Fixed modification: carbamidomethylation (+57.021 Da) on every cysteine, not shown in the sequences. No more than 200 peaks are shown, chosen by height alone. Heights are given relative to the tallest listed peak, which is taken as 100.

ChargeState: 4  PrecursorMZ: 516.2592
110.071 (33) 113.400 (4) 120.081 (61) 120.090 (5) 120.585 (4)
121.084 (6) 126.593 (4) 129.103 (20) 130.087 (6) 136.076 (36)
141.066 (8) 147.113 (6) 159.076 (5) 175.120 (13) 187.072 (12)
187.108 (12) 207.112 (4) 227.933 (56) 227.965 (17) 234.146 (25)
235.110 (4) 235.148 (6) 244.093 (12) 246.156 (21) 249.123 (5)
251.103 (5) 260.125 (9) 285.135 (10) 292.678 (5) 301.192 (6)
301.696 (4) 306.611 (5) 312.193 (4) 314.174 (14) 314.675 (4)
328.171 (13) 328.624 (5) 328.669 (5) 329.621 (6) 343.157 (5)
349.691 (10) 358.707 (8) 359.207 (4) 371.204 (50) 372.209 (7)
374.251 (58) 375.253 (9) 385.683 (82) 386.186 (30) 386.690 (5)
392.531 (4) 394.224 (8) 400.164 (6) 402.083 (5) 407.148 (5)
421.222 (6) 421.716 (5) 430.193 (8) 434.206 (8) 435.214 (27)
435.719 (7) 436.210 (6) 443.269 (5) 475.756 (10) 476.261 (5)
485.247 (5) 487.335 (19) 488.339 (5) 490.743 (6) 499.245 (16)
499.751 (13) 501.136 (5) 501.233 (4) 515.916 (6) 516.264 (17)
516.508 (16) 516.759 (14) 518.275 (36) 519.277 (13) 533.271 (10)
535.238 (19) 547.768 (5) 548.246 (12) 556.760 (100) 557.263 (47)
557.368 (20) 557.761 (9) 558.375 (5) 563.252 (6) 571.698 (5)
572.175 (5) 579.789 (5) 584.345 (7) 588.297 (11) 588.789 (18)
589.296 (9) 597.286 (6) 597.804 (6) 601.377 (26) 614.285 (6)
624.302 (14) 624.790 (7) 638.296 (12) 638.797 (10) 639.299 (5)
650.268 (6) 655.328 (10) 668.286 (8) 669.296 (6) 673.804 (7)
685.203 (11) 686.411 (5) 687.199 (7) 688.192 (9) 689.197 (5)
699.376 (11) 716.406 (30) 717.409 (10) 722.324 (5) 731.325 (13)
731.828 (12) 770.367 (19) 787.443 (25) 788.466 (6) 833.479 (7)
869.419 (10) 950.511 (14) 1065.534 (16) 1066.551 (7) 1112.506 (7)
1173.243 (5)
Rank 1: RVDFHDVQDYADNIKAR
Chance of being right: 0.99
Modified residues: none; Molecular formula: C89H136N28O29; Error: +2.4 ppm; Bond coverage: 14 of 16; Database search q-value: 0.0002; Protein: Ras-related protein Rab-24 (Rab24, G5BQ02); Protein's organism: Heterocephalus glaber; Order not fixed by the main ion series: R1-D3
Fragment matches: 175.120 y1, 246.156 y2, 374.251 y3, 487.335 y4, 601.377 y5, 301.192 y5 2+, 716.406 y6, 358.707 y6 2+, 787.443 y7, 394.224 y7 2+, 950.511 y8, 475.756 y8 2+, 1065.534 y9, 533.271 y9 2+, 371.204 b3, 518.275 b4, 655.328 b5, 328.171 b5 2+, 770.367 b6, 385.683 b6 2+, 869.419 b7, 435.214 b7 2+, 499.245 b8 2+, 1112.506 b9, 556.760 b9 2+, 638.296 b10 2+, 673.804 b11 2+, 731.325 b12 2+, 584.345 y5-NH3, 292.678 y5-NH3 2+, 699.376 y6-NH3, 588.297 y10-H2O 2+, 588.789 y10-NH3 2+, 120.081 b2-NH3 2+, 548.246 b9-NH3 2+, 722.324 b12-H2O 2+, 159.076 int AD-CO, 187.072 int AD, 207.112 int YA-CO, 235.110 int YA, 244.093 int QD, 285.135 int FH, 400.164 int DFH, 110.071 Imm-H, 136.076 Imm-Y, 301.696 y5 2+ iso1, 328.669 b5 2+ iso1, 359.207 y6 2+ iso1, 372.209 b3 iso1, 375.253 y3 iso1, 386.186 b6 2+ iso1, 386.690 b6 2+ iso2, 435.719 b7 2+ iso1, 476.261 y8 2+ iso1, 488.339 y4 iso1, 499.751 b8 2+ iso1, 519.277 b4 iso1, 557.263 b9 2+ iso1, 557.761 b9 2+ iso2, 589.296 y10-NH3 2+ iso1, 638.797 b10 2+ iso1, 639.299 b10 2+ iso2, 717.409 y6 iso1, 731.828 b12 2+ iso1

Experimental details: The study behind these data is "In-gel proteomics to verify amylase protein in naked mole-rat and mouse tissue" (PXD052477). The study's record names Mus musculus and Heterocephalus glaber. Digest: trypsin. Instrument and fragmentation method: Orbitrap Exploris 480, HCD.